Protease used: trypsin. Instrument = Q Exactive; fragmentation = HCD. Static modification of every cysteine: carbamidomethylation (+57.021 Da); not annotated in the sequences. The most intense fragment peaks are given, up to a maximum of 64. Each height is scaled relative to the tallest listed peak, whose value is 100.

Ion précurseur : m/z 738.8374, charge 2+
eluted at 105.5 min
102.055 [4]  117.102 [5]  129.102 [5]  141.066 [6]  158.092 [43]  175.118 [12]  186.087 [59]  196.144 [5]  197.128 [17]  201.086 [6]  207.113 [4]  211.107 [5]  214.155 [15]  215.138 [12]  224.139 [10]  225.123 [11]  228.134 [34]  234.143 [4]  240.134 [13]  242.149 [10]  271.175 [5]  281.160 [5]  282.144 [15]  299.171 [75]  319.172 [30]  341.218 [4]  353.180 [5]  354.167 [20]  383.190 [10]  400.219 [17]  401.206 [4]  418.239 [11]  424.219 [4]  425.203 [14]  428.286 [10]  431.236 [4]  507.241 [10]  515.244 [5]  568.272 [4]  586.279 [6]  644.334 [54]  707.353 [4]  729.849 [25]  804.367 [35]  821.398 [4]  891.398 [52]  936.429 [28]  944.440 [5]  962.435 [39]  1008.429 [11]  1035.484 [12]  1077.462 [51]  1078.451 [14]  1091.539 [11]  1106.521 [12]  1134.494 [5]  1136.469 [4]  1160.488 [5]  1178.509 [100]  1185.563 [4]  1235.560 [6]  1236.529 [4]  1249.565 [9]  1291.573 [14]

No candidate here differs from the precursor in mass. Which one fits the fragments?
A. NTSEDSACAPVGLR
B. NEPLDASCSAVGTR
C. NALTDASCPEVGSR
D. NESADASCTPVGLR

Result: C, NALTDASCPEVGSR. The matched b and y ions number 1 for A, 1 for B, 14 for C and 1 for D.

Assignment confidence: 99%
Peak annotations: 1178.509 (y11+), 299.171 (b3+), 186.087 (b2+), 644.334 (y6+), 891.398 (y8+), 1077.462 (y10+), 158.092 (a2+), 962.435 (y9+), 804.367 (y7+), 319.172 (y3+), 197.128 (LT-H2O internal), 400.219 (b4+), 282.144 (b3-NH3+), 175.118 (y1+), 215.138 (LT internal), 418.239 (y4+), 383.190 (b4-NH3+), 586.279 (b6+), 271.175 (a3+), 1160.488 (y11-H2O+), 515.244 (b5+), 281.160 (b3-H2O+), 568.272 (b6-H2O+), 102.055 (imm(E))